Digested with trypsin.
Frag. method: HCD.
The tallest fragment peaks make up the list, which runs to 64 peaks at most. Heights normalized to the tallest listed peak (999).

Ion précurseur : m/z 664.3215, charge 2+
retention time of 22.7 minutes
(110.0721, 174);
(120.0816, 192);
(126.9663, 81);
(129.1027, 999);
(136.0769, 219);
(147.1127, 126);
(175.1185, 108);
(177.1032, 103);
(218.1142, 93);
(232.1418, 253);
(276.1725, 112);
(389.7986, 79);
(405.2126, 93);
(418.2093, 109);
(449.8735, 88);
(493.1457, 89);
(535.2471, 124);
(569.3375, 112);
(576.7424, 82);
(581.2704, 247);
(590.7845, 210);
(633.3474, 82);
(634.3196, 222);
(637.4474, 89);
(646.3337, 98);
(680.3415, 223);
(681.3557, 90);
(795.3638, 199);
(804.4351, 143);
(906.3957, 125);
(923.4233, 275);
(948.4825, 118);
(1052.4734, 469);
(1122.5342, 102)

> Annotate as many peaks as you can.
175.1185 [y1 +R] | 232.1418 [y2 +G] | 418.2093 [y4 +AD] | 581.2704 [y5 +Y] | 680.3415 [y6 +V] | 795.3638 [y7 +D] | 923.4233 [y8 +Q] | 1052.4734 [y9 +E] | 590.7845 [y10++ +K] | 276.1725 [b2 +FK] | 405.2126 [b3 +E] | 906.3957 [y8-NH3] | 120.0816 [Imm-F] | 136.0769 [Imm-Y]

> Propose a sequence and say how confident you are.
  FKEQDVYADGR: 99%

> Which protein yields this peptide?
Mitochondrial import inner membrane translocase subunit TIM44 (TIM44, Q01852), residues 332 to 342.

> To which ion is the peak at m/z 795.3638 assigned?
Ion: y7. m/z: 795.3638. Corresponds to the last 7 residues (DVYADGR), charge 1+.